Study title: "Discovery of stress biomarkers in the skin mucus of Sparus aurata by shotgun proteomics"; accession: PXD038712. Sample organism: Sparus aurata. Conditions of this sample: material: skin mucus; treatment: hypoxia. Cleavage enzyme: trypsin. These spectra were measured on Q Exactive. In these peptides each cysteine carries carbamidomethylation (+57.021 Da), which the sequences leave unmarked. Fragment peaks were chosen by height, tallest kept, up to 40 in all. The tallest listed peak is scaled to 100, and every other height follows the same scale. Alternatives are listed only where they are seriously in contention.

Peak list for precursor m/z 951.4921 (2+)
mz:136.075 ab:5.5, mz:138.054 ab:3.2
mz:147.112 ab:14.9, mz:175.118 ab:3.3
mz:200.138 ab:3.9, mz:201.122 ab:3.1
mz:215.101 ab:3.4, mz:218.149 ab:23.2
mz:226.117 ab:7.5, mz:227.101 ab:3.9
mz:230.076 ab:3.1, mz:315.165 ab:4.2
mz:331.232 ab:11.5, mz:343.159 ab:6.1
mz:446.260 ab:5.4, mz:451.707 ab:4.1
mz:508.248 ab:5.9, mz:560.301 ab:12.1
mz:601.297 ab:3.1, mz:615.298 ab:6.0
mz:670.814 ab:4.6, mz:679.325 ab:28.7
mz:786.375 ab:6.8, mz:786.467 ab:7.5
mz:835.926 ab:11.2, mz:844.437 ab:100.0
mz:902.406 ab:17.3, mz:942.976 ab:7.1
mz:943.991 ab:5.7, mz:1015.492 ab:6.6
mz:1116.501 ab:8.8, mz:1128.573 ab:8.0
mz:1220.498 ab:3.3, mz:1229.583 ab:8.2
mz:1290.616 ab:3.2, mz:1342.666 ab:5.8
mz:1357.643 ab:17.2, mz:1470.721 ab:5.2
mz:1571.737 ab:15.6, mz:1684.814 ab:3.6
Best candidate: VDPQNRYQDLINDIAK
Confidence in the match: 0.99
Close rivals: none
PTMs: none | Theoretical neutral mass: 1900.9643 Da | Error: +2.8 ppm | Backbone bonds with an ion: 8 of 15 | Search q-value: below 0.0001 | From protein: IQ motif containing GTPase activating protein 1 (IQGAP1, A0A671W2W0) | Protein positions: 1549-1564 | Neutral mass: 1900.970 Da | Residues whose order the peaks leave open: V1-D2, P3-D9
Annotation: 147.112 -> y1 | 218.149 -> y2 | 331.232 -> y3 | 446.260 -> y4 | 560.301 -> y5 | 786.467 -> y7 | 844.437 -> y14²⁺ | 215.101 -> b2 | 1116.501 -> b9 | 1229.583 -> b10 | 615.298 -> b10²⁺ | 1342.666 -> b11 | 1571.737 -> b13 | 786.375 -> b13²⁺ | 1684.814 -> b14 | 200.138 -> y2-H2O | 201.122 -> y2-NH3 | 835.926 -> y14-NH3²⁺ | 942.976 -> parent-NH3²⁺ | 226.117 -> int PQ | 230.076 -> int ND | 343.159 -> int IND | 136.075 -> imm Y